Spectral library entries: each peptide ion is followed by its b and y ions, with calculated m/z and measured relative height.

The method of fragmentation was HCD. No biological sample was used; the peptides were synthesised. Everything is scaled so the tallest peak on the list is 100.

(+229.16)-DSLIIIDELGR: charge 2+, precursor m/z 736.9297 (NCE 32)
175.119 29 y1
345.197 14 b1
345.224 29 y3
432.229 14 b2
474.267 100 y4
545.313 29 b3
658.397 57 b4
702.378 14 y6
771.481 57 b5
815.462 29 y7
884.565 14 b6
928.546 14 y8
999.592 71 b7
1128.662 43 y10

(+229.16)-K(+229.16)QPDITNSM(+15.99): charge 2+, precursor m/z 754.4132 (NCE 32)
166.053 9 y1
253.085 15 y2
367.128 3 y3
464.287 100 b4 2+
468.176 3 y4
520.829 27 b5 2+
571.353 35 b6 2+
587.428 17 b1
628.374 61 b7 2+
671.890 43 b8 2+
715.487 22 b2
793.340 4 y7
921.398 1 y8
927.566 31 b4
1040.651 15 b5
1141.698 12 b6
1255.741 11 b7
1342.773 2 b8

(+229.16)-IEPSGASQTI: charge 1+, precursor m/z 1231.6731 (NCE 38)
132.102 2 y1
233.150 3 y2
343.254 64 b1
472.297 100 b2
569.350 8 b3
656.382 12 b4
713.403 21 b5
760.384 6 y8
784.440 15 b6
871.472 8 b7
999.531 7 b8
1100.578 2 b9